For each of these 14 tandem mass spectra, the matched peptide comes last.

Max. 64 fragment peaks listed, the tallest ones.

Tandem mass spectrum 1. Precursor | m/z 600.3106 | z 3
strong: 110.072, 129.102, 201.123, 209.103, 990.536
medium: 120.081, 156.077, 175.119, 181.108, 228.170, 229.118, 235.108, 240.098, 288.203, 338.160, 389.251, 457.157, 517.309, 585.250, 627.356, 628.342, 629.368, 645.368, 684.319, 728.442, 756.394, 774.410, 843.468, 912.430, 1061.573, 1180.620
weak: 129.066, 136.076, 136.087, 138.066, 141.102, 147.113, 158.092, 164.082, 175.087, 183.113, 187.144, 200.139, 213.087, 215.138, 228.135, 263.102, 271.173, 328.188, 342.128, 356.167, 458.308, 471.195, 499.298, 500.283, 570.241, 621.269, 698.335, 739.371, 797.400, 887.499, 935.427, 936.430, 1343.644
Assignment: DIVKPDEDLEQQTLR - 99%
Ions assigned: y1 at 175.119, y2 at 288.203, y3 at 389.251, y4 at 517.309, y5 at 645.368, y6 at 774.410, y7 at 887.499, y11 at 1343.644, b2 at 229.118, b3 at 328.188, b7 at 797.400, b8 at 912.430, y1-NH3 at 158.092, y2-NH3 at 271.173, y4-H2O at 499.298, y4-NH3 at 500.283, y5-H2O at 627.356, y5-NH3 at 628.342, y6-H2O at 756.394, a2 at 201.123, int(PDE) at 342.128, int(PDED) at 457.157, int(PDEDL) at 570.241

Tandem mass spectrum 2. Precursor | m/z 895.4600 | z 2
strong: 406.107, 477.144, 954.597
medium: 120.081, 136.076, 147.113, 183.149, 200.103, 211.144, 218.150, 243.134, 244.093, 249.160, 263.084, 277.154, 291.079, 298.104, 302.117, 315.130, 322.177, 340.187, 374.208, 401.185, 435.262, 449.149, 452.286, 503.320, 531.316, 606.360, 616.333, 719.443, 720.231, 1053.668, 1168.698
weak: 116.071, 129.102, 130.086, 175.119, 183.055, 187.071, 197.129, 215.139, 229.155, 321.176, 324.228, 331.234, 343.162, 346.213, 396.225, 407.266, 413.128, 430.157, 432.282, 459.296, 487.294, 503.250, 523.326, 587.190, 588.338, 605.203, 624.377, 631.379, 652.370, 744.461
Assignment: C(+57.02)FDAQDVPLLQATIAK - 99%
Ions assigned: y1 at 147.113, y2 at 218.150, y3 at 331.234, y4 at 432.282, y5 at 503.320, y6 at 631.379, y7 at 744.461, y9 at 954.597, y10 at 1053.668, y11 at 1168.698, y1-H2O at 129.102, y1-NH3 at 130.086, b5-NH3 at 605.203, b6-NH3 at 720.231, int(DAQ) at 315.130, int(PLL) at 324.228, int(QDV) at 343.162, int(DAQD) at 430.157, int(PLLQ) at 452.286, int(PLLQA) at 523.326, int(PLLQAT) at 624.377, imm F at 120.081

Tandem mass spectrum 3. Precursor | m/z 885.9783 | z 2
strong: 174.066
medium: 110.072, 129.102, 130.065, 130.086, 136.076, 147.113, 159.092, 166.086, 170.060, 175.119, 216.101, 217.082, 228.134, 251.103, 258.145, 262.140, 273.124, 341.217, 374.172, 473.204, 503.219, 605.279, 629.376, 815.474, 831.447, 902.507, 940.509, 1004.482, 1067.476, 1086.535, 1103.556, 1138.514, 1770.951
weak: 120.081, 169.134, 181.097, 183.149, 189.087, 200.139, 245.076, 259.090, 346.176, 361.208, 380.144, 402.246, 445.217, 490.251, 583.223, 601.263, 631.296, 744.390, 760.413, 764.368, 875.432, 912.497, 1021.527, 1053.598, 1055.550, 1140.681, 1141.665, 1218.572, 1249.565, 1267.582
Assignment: KTGTENPLVLIDEVDK - 90%
Ions assigned: y1 at 147.113, y2 at 262.140, y3 at 361.208, y4 at 490.251, y5 at 605.279, y7 at 831.447, b9 at 940.509, b10 at 1053.598, y1-H2O at 129.102, y1-NH3 at 130.086, y8-H2O at 912.497, parent at 1770.951

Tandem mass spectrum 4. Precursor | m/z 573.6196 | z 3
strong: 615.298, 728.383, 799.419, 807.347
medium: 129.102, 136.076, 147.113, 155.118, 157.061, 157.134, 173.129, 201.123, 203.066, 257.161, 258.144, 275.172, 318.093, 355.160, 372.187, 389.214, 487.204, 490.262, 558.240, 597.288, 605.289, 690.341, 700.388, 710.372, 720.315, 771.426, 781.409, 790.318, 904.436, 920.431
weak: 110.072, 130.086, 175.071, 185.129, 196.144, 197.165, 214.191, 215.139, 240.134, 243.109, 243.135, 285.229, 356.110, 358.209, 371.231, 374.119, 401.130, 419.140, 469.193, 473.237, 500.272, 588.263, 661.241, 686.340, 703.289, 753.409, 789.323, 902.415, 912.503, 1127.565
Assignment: KLEEDLALSDDTNQK - 99%
Ions assigned: y1 at 147.113, y2 at 275.172, y3 at 389.214, y4 at 490.262, y5 at 605.289, y6 at 720.315, y7 at 807.347, y8 at 920.431, b3 at 371.231, b4 at 500.272, b5 at 615.298, b6 at 728.383, b7 at 799.419, b8 at 912.503, y1-H2O at 129.102, y1-NH3 at 130.086, y2-H2O at 257.161, y2-NH3 at 258.144, y3-NH3 at 372.187, y4-NH3 at 473.237, y5-NH3 at 588.263, y6-NH3 at 703.289, y7-NH3 at 790.318, y8-H2O at 902.415, b5-H2O at 597.288, b6-H2O at 710.372, b7-H2O at 781.409, a2 at 214.191, a6 at 700.388, a7 at 771.426, int(LA-CO) at 157.134, int(LS-CO) at 173.129, int(SD-CO) at 175.071, int(LA) at 185.129, int(LS) at 201.123, int(SD) at 203.066, int(LE-CO) at 215.139, int(NQ) at 243.109, int(LE) at 243.135, int(SDD) at 318.093, int(EED-H2O) at 356.110, int(EED) at 374.119, int(SDDT) at 419.140, int(LEED) at 487.204

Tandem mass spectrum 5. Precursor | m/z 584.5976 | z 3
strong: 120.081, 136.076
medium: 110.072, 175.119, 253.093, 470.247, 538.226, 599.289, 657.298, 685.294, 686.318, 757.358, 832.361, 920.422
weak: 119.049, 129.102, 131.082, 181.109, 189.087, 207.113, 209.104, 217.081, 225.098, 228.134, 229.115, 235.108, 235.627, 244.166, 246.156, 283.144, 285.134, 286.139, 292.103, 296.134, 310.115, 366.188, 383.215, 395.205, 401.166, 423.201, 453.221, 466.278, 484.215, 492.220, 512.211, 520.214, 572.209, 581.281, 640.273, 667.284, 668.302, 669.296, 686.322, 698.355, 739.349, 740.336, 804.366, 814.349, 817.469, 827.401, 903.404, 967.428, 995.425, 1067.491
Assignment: HDGLDFFYASESHAR - 99%
Ions assigned: y1 at 175.119, y2 at 246.156, y3 at 383.215, y4 at 470.247, y4(2+) at 235.627, y5 at 599.289, y6 at 686.322, y7 at 757.358, y8 at 920.422, y9 at 1067.491, b2 at 253.093, b3 at 310.115, b4 at 423.201, b5 at 538.226, b6 at 685.294, b7 at 832.361, b8 at 995.425, y3-NH3 at 366.188, y4-NH3 at 453.221, y5-H2O at 581.281, y6-NH3 at 669.296, y7-H2O at 739.349, y7-NH3 at 740.336, y8-NH3 at 903.404, b3-H2O at 292.103, b5-H2O at 520.214, b6-H2O at 667.284, b7-H2O at 814.349, a2 at 225.098, a4 at 395.205, a6 at 657.298, a7 at 804.366, a8 at 967.428, int(HA-CO) at 181.109, int(SE-CO) at 189.087, int(YA-CO) at 207.113, int(HA) at 209.104, int(SE) at 217.081, int(YA) at 235.108, int(DGL) at 286.139, int(SHA) at 296.134, int(DGLD) at 401.166, imm H at 110.072, imm F at 120.081, imm Y at 136.076

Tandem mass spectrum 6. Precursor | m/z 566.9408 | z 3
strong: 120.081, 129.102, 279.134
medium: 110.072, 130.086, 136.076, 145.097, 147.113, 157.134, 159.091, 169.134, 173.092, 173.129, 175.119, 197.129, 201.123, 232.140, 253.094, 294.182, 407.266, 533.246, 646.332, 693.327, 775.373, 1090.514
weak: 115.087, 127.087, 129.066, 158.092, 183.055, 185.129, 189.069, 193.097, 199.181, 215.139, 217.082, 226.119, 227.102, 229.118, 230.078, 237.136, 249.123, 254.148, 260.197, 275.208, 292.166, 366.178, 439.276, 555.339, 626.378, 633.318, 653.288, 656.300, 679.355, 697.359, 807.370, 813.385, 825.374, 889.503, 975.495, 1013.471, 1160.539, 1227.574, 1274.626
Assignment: ATVEAHDTVELWDGR - 99%
Ions assigned: y1 at 175.119, y2 at 232.140, y4 at 533.246, y5 at 646.332, y6 at 775.373, y8 at 975.495, y9 at 1090.514, y10 at 1227.574, b2 at 173.092, b8 at 825.374, y1-NH3 at 158.092, b3-H2O at 254.148, b8-H2O at 807.370, a2 at 145.097, imm H at 110.072, imm W at 159.091

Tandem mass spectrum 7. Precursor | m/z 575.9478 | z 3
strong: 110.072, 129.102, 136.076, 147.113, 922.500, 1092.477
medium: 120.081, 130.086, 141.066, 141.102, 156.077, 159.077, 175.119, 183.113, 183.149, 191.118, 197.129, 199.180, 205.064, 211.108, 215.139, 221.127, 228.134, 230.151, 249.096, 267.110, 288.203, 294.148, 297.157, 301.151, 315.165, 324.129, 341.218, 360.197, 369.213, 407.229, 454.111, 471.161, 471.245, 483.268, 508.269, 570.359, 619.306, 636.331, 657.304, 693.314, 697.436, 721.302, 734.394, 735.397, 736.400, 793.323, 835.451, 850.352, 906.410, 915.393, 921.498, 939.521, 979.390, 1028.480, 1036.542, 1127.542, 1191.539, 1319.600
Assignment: DAHM(+15.99)IHEELVQLM(+15.99)K - 99%
Ions assigned: y1 at 147.113, y2 at 294.148, y3 at 407.229, b3 at 324.129, b4 at 471.161, b6 at 721.302, b7 at 850.352, b8 at 979.390, b9 at 1092.477, b10 at 1191.539, b11 at 1319.600, y1-H2O at 129.102, y1-NH3 at 130.086, y2-CH4SO at 230.151, y5-CH4SO at 570.359, b6-CH4SO at 657.304, b8-CH4SO at 915.393, b9-CH4SO at 1028.480, b10-CH4SO at 1127.542, a2 at 159.077, a6 at 693.314, int(LVQ) at 341.218, int(EELV) at 471.245, imm H at 110.072

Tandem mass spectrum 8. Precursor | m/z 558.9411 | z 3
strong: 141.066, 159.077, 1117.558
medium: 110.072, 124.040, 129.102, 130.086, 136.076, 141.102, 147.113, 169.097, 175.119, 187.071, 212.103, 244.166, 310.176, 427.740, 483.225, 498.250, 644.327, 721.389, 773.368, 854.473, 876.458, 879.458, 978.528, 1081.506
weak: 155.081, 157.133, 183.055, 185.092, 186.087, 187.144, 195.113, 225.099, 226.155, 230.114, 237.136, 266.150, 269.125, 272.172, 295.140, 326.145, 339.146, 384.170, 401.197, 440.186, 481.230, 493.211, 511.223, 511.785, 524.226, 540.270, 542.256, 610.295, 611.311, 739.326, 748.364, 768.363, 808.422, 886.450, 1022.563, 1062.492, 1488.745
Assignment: GEANTSHVASPNTVYK - 90%
Ions assigned: y1 at 147.113, y2 at 310.176, y6 at 721.389, y7 at 808.422, y8 at 879.458, y9 at 978.528, y14 at 1488.745, b2 at 187.071, y1-H2O at 129.102, y1-NH3 at 130.086, a2 at 159.077, a3 at 230.114, int(TSH) at 326.145, int(NTSH) at 440.186, imm H at 110.072, imm Y at 136.076

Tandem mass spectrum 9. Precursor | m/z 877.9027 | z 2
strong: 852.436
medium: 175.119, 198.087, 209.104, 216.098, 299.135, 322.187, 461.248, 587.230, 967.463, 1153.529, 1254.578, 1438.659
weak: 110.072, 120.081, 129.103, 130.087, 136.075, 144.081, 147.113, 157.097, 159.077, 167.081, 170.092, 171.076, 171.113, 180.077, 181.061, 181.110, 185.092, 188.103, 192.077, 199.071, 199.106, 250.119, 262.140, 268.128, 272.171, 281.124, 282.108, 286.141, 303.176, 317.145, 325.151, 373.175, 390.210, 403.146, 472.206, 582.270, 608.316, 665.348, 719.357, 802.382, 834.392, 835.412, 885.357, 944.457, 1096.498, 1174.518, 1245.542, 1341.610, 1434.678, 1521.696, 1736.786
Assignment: QSTPSTGEDPFFASQR - 98%
Ions assigned: y1 at 175.119, y2 at 303.176, y3 at 390.210, y4 at 461.248, y5 at 608.316, y7 at 852.436, y8 at 967.463, y9 at 1096.498, y10 at 1153.529, y11 at 1254.578, y12 at 1341.610, y13 at 1438.659, b2 at 216.098, b3 at 317.145, y7-NH3 at 835.412, y14-H2O at 1521.696, b2-H2O at 198.087, b2-NH3 at 199.071, b3-H2O at 299.135, b9-H2O at 885.357, a2 at 188.103, int(PS-CO) at 157.097, int(TG) at 159.077, int(PS-H2O) at 167.081, int(TP-CO) at 171.113, int(PS) at 185.092, int(TP) at 199.106, int(STP-H2O) at 268.128, int(STP) at 286.141, int(STPS) at 373.175, int(TGED) at 403.146, int(PSTGE) at 472.206, int(PSTGED) at 587.230, imm F at 120.081

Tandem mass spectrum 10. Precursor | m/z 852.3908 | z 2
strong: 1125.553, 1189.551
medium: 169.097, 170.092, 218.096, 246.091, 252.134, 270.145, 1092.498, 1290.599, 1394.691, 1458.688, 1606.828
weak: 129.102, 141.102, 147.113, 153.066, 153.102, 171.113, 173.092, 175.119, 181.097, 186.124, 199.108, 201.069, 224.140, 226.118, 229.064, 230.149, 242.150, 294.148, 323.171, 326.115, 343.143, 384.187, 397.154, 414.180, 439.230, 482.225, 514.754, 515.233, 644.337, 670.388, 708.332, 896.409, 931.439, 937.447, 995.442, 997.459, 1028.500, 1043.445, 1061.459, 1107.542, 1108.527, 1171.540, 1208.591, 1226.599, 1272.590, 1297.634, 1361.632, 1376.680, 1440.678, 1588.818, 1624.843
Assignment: NMPATPPTADREEM(+15.99)K - 99%
Ions assigned: y1 at 147.113, y2 at 294.148, y5 at 708.332, y8 at 995.442, y9 at 1092.498, y10 at 1189.551, y11 at 1290.599, y12 at 1361.632, y13 at 1458.688, b2 at 246.091, b3 at 343.143, b4 at 414.180, b5 at 515.233, y1-H2O at 129.102, y2-CH4SO at 230.149, y5-CH4SO at 644.337, y9-CH4SO at 1028.500, y10-CH4SO at 1125.553, y10-H2O at 1171.540, y11-CH4SO at 1226.599, y11-H2O at 1272.590, y12-CH4SO at 1297.634, y13-CH4SO at 1394.691, y13-H2O at 1440.678, b2-NH3 at 229.064, b3-NH3 at 326.115, b4-NH3 at 397.154, a2 at 218.096, int(PA-CO) at 141.102, int(PA) at 169.097, int(TP-CO) at 171.113, int(AT) at 173.092, int(TP-H2O) at 181.097, int(TP) at 199.108, int(PAT-H2O) at 252.134, int(PAT) at 270.145, int(PPTAD) at 482.225

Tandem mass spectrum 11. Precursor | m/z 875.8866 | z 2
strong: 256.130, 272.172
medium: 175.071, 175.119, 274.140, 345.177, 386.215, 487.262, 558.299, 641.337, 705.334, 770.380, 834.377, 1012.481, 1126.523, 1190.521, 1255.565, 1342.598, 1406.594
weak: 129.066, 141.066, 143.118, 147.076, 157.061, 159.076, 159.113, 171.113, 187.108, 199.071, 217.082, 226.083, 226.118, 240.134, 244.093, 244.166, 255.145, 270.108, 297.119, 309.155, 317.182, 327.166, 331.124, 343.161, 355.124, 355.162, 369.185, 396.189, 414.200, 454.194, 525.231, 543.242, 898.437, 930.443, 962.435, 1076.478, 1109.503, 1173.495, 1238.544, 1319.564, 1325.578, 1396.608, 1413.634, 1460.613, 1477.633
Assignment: SSVASENNQEM(+15.99)ATNPR - 99%
Ions assigned: y1 at 175.119, y2 at 272.172, y3 at 386.215, y4 at 487.262, y5 at 558.299, y6 at 705.334, y7 at 834.377, y8 at 962.435, y9 at 1076.478, y10 at 1190.521, y11 at 1319.564, y12 at 1406.594, y13 at 1477.633, b2 at 175.071, b3 at 274.140, b4 at 345.177, y2-NH3 at 255.145, y3-NH3 at 369.185, y6-CH4SO at 641.337, y7-CH4SO at 770.380, y8-CH4SO at 898.437, y9-CH4SO at 1012.481, y10-CH4SO at 1126.523, y10-NH3 at 1173.495, y11-CH4SO at 1255.565, y12-CH4SO at 1342.598, y13-CH4SO at 1413.634, y13-NH3 at 1460.613, b2-H2O at 157.061, b3-H2O at 256.130, b4-H2O at 327.166, b5-H2O at 414.200, b6-H2O at 543.242, a2 at 147.076, a4 at 317.182, int(AS-H2O) at 141.066, int(VA-CO) at 143.118, int(AS) at 159.076, int(SV-CO) at 159.113, int(VA) at 171.113, int(SV) at 187.108, int(SE-H2O) at 199.071, int(SE) at 217.082, int(EN-H2O) at 226.083, int(EN) at 244.093, int(SEN) at 331.124

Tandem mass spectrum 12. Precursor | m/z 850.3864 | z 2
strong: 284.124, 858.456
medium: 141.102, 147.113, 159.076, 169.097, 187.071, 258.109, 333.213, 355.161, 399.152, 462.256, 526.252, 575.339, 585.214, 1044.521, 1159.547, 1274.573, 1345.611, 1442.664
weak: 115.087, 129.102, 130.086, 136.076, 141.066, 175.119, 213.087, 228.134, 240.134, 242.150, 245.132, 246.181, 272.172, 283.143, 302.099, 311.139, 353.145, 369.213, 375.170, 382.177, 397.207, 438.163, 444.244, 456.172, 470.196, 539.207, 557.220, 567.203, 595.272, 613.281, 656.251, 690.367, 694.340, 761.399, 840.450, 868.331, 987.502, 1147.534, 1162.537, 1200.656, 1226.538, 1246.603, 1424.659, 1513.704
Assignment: GEAPADDGEPADLESVK - 99%
Ions assigned: y1 at 147.113, y2 at 246.181, y3 at 333.213, y4 at 462.256, y5 at 575.339, y6 at 690.367, y7 at 761.399, y8 at 858.456, y9 at 987.502, y10 at 1044.521, y11 at 1159.547, y12 at 1274.573, y13 at 1345.611, y14 at 1442.664, y15 at 1513.704, b2 at 187.071, b3 at 258.109, b4 at 355.161, b7 at 656.251, y1-H2O at 129.102, y1-NH3 at 130.086, y4-H2O at 444.244, y8-H2O at 840.450, y14-H2O at 1424.659, a2 at 159.076, int(AP-CO) at 141.102, int(AP) at 169.097, int(APA) at 240.134, int(PAD) at 284.124, int(ADD) at 302.099, int(PADL) at 397.207, int(PADD) at 399.152, int(PADDG) at 456.172, int(PADLE) at 526.252, int(PADDGE) at 585.214, int(PADLES) at 613.281

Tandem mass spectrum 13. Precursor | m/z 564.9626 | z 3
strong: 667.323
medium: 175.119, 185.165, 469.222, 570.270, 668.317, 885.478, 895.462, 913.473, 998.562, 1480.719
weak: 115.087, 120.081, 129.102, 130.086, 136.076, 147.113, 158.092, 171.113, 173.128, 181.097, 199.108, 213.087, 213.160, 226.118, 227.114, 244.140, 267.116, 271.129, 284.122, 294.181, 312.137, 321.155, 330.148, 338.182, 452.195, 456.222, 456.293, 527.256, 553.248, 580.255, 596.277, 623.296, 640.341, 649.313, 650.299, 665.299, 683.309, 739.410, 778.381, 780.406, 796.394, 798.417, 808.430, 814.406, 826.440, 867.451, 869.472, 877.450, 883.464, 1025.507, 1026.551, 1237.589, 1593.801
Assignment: VLSRPDASSLPTMYR - 99%
Ions assigned: y1 at 175.119, y2 at 338.182, y3 at 469.222, y4 at 570.270, y5 at 667.323, y6 at 780.406, y9 at 1025.507, y11 at 1237.589, y13 at 1480.719, y14 at 1593.801, b2 at 213.160, b4 at 456.293, b7 at 739.410, b8 at 826.440, b9 at 913.473, b10 at 1026.551, y1-NH3 at 158.092, y2-NH3 at 321.155, y3-NH3 at 452.195, y4-NH3 at 553.248, y5-H2O at 649.313, y5-NH3 at 650.299, b8-H2O at 808.430, b9-H2O at 895.462, a2 at 185.165, a9 at 885.478, a10 at 998.562, int(PT-CO) at 171.113, int(PT-H2O) at 181.097, int(PT) at 199.108, int(PD) at 213.087, int(SR) at 244.140, int(PDA) at 284.122, int(PTM-H2O) at 312.137, int(PTM) at 330.148, int(SRPD) at 456.222, imm Y at 136.076

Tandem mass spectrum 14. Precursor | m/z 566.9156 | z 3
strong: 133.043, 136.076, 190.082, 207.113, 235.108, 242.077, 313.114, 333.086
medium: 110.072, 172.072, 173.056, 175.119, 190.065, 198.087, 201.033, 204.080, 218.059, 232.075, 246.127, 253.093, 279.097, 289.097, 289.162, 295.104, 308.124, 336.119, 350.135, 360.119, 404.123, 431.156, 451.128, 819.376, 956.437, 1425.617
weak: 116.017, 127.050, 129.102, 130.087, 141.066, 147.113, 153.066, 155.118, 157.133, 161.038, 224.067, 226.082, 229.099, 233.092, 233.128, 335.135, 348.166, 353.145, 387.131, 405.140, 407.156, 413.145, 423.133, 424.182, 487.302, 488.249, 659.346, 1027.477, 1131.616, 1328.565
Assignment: C(+57.02)LPGDEAHC(+57.02)GDGALAR - 99%
Ions assigned: y1 at 175.119, y5 at 487.302, y7 at 659.346, y8 at 819.376, y9 at 956.437, y10 at 1027.477, y13 at 1328.565, y14 at 1425.617, a1 at 133.043, a2 at 246.127, imm H at 110.072

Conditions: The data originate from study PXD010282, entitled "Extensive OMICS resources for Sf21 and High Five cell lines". Organisms in this study: Spodoptera frugiperda and Trichoplusia ni. Peptides were generated by digestion with trypsin. Fragment peaks have been charge-reduced to 1+ wherever their charge could be determined.